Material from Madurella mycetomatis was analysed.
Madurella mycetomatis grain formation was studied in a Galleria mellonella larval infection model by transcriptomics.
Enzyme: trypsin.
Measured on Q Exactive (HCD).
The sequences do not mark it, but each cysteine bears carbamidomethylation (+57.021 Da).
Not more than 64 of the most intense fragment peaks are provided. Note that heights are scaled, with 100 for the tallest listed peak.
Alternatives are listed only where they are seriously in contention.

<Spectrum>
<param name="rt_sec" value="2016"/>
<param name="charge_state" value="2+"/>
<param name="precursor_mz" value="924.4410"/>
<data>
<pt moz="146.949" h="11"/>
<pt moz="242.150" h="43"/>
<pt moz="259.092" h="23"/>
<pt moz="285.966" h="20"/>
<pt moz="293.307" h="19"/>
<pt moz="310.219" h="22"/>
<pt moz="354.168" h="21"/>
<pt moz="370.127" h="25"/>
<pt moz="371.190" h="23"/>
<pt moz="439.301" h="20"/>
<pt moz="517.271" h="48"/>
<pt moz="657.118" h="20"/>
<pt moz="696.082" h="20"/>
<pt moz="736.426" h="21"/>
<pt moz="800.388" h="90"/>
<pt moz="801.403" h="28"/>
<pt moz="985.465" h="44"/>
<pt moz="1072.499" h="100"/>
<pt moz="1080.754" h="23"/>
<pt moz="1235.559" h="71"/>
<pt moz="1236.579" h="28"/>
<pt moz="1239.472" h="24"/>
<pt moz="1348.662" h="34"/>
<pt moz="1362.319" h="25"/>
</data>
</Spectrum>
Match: LQEELYSGQPADEGGVR
ID confidence: very high, 99%
Modified residues: none; Chemical formula: C78H122N22O30; Calculated mass: 1846.8697 Da; Cleavages seen: 7 of 16; Protein: UBX domain-containing protein 5 (MMYC01_208294, A0A175VWS5); Residues: 132-148; Taxon: Madurella mycetomatis; Residues the ladder does not order: L1-Q2, E4-L5, G8-Q9, P10-D12, E13-R17
Peak annotations: 242.150 is b2, 259.092 is internal-EE, 354.168 is b3-NH3, 371.190 is b3, 517.271 is y5, 800.388 is y8, 985.465 is y10, 1072.499 is y11, 1235.559 is y12